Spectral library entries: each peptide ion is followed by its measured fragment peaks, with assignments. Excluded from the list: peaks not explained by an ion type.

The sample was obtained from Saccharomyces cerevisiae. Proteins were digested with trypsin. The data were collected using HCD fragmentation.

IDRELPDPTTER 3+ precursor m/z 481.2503
839.431	0.12 = b7
627.349	0.14 = b5
603.313	0.24 = y5
599.351	0.08 = a5
585.307	0.07 = y5-H2O
514.265	0.09 = b4
506.264	0.09 = y4
405.213	0.06 = y3
229.119	0.08 = b2
201.124	1.00 = a2
175.120	0.09 = y1
Confidence: confident

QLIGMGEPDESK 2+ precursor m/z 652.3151
1062.487	0.43 = y10
1052.485	0.06 = b10-H2O
949.398	0.82 = y9
923.431	0.11 = b9-H2O
892.371	0.19 = y8
761.333	0.52 = y7
711.354	0.18 = b7-H2O
643.314	0.16 = parent-H2O^2+
575.268	1.00 = y5
557.259	0.13 = y5-H2O
429.161	0.10 = internal PDES
395.230	0.24 = b4-NH3
363.191	0.10 = y3
355.237	0.13 = b3
345.178	0.08 = y3-H2O
342.132	0.15 = internal EPD
338.211	0.16 = b3-NH3
337.224	0.10 = b3-H2O
242.151	0.40 = b2
234.147	0.20 = y2
225.124	0.06 = b2-NH3
224.140	0.30 = b2-H2O
214.156	0.73 = a2
213.087	0.08 = internal PD
171.113	0.06 = internal IG
147.113	0.21 = y1
130.087	0.13 = y1-NH3
129.103	0.38 = y1-H2O
102.055	0.06 = immonium E
101.072	0.17 = a1
Confidence: confident

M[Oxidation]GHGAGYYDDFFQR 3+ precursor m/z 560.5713
827.380	0.19 = y6
712.345	0.15 = y5
690.268	0.18 = b7
597.320	0.20 = y4
580.277	0.09 = y4-NH3
527.211	0.09 = b6
470.183	0.07 = b5
450.246	0.19 = y3
303.178	0.09 = y2
175.120	0.30 = y1
136.076	1.00 = immonium Y
120.081	0.73 = immonium F
110.072	0.21 = immonium H
Confidence: confident

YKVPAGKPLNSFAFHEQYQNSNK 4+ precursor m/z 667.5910
1147.517	0.05 = y9
1010.455	0.04 = y8
962.466	0.11 = y16^2+
954.453	0.07 = y16-NH3^2+ 13C
953.943	0.04 = y16-NH3^2+
881.419	0.06 = y7
800.366	0.06 = y13^2+
462.234	0.04 = y4
391.238	0.21 = b3
373.224	0.04 = b3-H2O
354.215	0.16 = internal PAGK
348.191	0.04 = y3
292.168	0.22 = b2
261.159	0.06 = y2
226.120	0.12 = internal PAG
147.114	0.10 = y1
136.076	0.20 = immonium Y
130.087	0.04 = y1-NH3
129.103	1.00 = y1-H2O
120.082	0.05 = immonium F
110.072	0.12 = immonium H
Confidence: confident

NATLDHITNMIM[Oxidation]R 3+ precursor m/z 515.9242
894.460	0.22 = y7
830.457	0.49 = y7-CH4SO
781.371	0.62 = y6
717.375	0.79 = y6-CH4SO
680.847	0.20 = y11^2+
680.331	0.35 = y5
648.840	0.11 = y11-CH4SO^2+
630.315	0.15 = y10^2+
467.227	0.18 = internal TLDH
435.240	0.20 = y3
371.242	0.16 = y3-CH4SO
366.181	0.14 = internal LDH
322.158	0.19 = y2
258.156	0.20 = y2-CH4SO
186.088	0.31 = b2
175.120	0.62 = y1
158.093	1.00 = a2
110.072	0.69 = immonium H
104.053	0.14 = immonium M
Confidence: confident